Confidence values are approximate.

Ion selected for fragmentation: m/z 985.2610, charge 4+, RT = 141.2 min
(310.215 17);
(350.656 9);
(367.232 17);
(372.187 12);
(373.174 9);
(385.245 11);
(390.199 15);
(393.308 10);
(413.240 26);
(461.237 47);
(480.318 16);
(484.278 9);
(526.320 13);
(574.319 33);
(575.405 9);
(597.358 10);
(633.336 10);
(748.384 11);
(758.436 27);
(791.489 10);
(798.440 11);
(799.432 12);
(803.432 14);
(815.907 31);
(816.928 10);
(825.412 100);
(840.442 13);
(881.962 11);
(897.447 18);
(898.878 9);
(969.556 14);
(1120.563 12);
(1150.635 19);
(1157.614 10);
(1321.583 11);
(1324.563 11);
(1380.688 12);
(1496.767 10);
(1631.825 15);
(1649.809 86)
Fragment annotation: y15(2+) at 825.412, y15 at 1649.809, y12(3+) at 461.237, int IPV at 310.215, b5 at 480.318, y15-H2O at 1631.825, y25(2+) at 1380.688, y13(2+) at 748.384, y16(2+) at 881.962, y7 at 791.489, b6-H2O at 575.405
Sequence: LGIPVIGVVDTNHSPEGIDYVIPGNDDSSK[Carboxymethyl]AVALYVR (speculative, 35%)

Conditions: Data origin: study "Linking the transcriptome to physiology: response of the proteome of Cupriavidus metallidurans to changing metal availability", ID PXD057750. The specimen is from Cupriavidus metallidurans CH34. Sample conditions: medium: Tris-buffered mineral salt medium with sodium gluconate. Proteolysis was carried out with trypsin. Instrument and fragmentation method: Orbitrap Exploris 480, HCD.